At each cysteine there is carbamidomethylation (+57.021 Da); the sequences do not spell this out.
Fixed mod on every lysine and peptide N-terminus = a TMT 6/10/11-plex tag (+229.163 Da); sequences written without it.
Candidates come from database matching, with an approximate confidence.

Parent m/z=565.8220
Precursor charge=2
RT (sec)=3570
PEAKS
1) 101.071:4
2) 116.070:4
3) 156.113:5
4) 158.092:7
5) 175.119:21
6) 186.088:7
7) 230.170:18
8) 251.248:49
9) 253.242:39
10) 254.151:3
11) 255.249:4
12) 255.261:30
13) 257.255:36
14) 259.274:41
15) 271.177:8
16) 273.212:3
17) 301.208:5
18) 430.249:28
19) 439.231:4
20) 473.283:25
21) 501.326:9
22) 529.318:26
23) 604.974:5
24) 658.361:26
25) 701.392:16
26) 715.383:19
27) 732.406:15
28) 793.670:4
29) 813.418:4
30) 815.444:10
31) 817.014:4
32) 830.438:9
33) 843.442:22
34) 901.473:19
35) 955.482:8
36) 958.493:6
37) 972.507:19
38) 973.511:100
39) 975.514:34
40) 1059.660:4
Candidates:
- AEVEGQLR (confidence 99%)
Elemental formula: C45[13C]4H84N13[15N]O16
Theoretical neutral mass: 1129.6294 Da
Error: +0.0 ppm
Share of listed intensity explained: 37%
Organism: Mytilus galloprovincialis
Measured neutral mass: 1129.629 Da
Fragment matches: 175.12 (y1); 473.28 (y4); 701.39 (y6); 830.44 (y7); 301.21 (b1); 430.25 (b2); 529.32 (b3); 658.36 (b4); 715.38 (b5); 843.44 (b6); 158.09 (y1-NH3); 271.18 (y2-NH3); 813.42 (y7-NH3); 273.21 (a1); 501.33 (a3); 815.44 (a6); 101.07 (Q immonium); 230.17 (intact tag)

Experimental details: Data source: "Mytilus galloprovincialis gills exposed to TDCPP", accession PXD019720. Species of origin: Mytilus galloprovincialis. Sample details: run type: fraction series; material: gills; mixed conditions: control, solvent control (acetone) and TDCPP 10 µg/L at 7 and 28 days; extract: high pH reversed-phase peptide fraction; fraction: fraction 1. For digestion, trypsin was used. Acquired on LTQ Orbitrap Elite.